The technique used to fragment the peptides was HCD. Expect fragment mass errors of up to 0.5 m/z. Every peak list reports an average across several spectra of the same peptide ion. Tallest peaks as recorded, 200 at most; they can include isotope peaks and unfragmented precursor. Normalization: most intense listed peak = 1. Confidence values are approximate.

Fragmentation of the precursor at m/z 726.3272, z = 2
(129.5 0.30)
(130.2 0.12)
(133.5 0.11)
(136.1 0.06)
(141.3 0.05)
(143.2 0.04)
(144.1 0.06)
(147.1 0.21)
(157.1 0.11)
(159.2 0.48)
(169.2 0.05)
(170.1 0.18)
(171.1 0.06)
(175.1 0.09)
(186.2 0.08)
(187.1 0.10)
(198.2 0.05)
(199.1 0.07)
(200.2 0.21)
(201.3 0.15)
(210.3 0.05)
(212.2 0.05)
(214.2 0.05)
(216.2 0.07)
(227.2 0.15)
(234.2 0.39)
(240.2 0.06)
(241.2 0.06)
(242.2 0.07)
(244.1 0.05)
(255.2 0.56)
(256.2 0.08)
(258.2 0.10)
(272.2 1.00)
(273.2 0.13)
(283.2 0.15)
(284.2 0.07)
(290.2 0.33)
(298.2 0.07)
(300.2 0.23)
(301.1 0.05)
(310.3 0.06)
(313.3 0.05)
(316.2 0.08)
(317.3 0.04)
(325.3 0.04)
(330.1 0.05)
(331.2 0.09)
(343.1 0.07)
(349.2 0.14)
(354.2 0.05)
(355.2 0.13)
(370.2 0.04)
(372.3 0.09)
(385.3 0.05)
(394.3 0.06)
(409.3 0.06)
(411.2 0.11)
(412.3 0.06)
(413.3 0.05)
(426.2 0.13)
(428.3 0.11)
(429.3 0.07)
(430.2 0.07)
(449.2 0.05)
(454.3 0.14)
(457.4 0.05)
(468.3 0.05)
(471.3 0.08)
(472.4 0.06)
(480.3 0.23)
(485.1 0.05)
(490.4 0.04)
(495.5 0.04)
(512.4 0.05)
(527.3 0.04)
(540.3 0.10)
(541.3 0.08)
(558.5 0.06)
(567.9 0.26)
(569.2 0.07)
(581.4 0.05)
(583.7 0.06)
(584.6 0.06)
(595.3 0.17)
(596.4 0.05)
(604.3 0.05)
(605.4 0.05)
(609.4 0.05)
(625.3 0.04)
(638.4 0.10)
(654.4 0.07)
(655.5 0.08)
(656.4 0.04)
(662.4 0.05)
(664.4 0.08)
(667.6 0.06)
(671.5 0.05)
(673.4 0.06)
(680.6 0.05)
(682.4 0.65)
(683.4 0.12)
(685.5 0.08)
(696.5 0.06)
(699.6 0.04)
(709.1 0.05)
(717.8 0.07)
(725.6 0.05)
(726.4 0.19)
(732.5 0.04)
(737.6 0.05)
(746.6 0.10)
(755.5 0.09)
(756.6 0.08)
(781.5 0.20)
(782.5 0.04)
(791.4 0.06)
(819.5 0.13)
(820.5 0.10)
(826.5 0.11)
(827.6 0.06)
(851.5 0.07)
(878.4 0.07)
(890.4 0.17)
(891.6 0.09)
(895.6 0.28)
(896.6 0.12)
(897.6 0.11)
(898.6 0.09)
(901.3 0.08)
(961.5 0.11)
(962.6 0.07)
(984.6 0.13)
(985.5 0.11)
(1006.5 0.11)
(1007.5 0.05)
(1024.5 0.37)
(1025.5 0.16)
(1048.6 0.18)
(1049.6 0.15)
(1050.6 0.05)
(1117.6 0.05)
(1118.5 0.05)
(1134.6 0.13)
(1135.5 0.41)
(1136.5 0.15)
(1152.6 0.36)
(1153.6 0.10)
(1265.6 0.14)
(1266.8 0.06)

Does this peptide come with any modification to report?
No reportable modification.

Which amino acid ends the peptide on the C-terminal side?
K, that is, lysine.

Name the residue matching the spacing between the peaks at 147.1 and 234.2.
The residue matching the gap of 87.1 is serine (S), residue mass 87.0.

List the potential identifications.
WLQENVSDMDSK
Estimated confidence: high
Not ruled out: none

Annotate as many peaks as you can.
147.1 -> y1; 234.2 -> y2; 349.2 -> y3; 480.3 -> y4; 595.3 -> y5; 682.4 -> y6; 781.5 -> y7; 895.6 -> y8; 1024.5 -> y9; 1152.6 -> y10; 1265.6 -> y11; 300.2 -> b2; 428.3 -> b3; 671.5 -> b5; 216.2 -> y2-H2O; 331.2 -> y3-H2O; 664.4 -> y6-H2O; 878.4 -> y8-NH3; 1006.5 -> y9-H2O; 1134.6 -> y10-H2O; 1135.5 -> y10-NH3; 540.3 -> b4-NH3; 654.4 -> b5-NH3; 272.2 -> a2; 596.4 -> y5 isotope; 683.4 -> y6 isotope; 782.5 -> y7 isotope; 896.6 -> y8 isotope; 1025.5 -> y9 isotope; 1136.5 -> y10-NH3 isotope; 1153.6 -> y10 isotope; 1266.8 -> y11 isotope

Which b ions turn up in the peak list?
b2, b3 and b5.